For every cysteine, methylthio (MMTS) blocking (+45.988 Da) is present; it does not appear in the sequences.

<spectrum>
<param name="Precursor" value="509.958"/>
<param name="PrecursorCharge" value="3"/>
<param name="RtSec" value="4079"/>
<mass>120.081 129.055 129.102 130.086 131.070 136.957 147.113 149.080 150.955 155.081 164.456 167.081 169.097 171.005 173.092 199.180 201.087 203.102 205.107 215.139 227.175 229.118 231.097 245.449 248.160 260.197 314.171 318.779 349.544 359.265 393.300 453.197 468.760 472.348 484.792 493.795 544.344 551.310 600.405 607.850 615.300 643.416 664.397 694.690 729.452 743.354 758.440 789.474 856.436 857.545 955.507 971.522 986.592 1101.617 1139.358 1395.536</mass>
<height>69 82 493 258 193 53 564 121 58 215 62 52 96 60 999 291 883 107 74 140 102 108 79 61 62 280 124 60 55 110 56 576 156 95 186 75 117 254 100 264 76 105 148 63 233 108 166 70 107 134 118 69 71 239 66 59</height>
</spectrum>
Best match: AELLDEKEQIVLK
How sure: 99%
Other contenders: n/a
Molecular formula: C68H118N16O23 | Matched intensity: 62% | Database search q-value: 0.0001 | Source protein: Kinesin-like calmodulin-binding protein (AXG93_4225s1170, A0A176WSK4) | Location: 838-850
Peak identities: 129.102 [y1-H2O] | 130.086 [y1-NH3] | 147.113 [y1] | 173.092 [a2] | 199.180 [int. LL-CO] | 201.087 [b2] | 227.175 [int. LL] | 229.118 [int. LD] | 260.197 [y2] | 314.171 [b3] | 359.265 [y3] | 472.348 [y4] | 484.792 [y8-H2O 2+] | 493.795 [y8 2+] | 551.310 [y9 2+] | 600.405 [y5] | 607.850 [y10 2+] | 664.397 [y11 2+] | 729.452 [y6] | 857.545 [y7] | 986.592 [y8] | 1101.617 [y9]

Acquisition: Organism: Marchantia polymorpha. Enzymatic digestion was performed using trypsin. Peptides were fragmented with HCD and the spectra were recorded on Orbitrap Exploris 480.